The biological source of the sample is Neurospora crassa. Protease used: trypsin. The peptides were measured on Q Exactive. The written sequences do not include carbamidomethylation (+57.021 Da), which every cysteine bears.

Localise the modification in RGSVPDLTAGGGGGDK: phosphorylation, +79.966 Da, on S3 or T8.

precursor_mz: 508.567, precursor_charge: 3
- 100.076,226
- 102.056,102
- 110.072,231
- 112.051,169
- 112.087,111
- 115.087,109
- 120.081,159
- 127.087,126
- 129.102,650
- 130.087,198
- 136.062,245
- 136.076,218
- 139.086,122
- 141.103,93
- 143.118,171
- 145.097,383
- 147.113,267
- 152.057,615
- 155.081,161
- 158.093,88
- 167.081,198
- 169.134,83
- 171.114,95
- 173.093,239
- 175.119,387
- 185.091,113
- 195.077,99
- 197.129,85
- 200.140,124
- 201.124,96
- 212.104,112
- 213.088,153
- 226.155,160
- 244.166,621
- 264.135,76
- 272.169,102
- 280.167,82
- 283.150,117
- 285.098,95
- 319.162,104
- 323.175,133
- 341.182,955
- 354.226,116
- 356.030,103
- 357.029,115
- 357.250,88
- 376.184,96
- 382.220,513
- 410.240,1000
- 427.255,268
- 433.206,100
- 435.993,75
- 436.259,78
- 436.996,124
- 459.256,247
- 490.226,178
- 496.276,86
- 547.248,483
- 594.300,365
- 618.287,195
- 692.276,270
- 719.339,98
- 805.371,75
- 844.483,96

The modification sits at S3, so the peptide is RGS(+79.97)VPDLTAGGGGGDK. b6 at 692.276, y9 at 719.339 and b7 at 805.371 can be matched with the modification on S3, but not with it on T8.

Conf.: 99%
Fragment ions:
129.102 → y1-H2O
382.220 → b4-H3PO4
547.248 → y7
594.300 → b6-H3PO4
692.276 → b6
147.113 → y1
130.087 → y1-NH3
618.287 → y8
490.226 → y6
283.150 → b3-H3PO4
112.087 → immonium R-NH3
319.162 → y3
433.206 → y5
719.339 → y9
376.184 → y4
805.371 → b7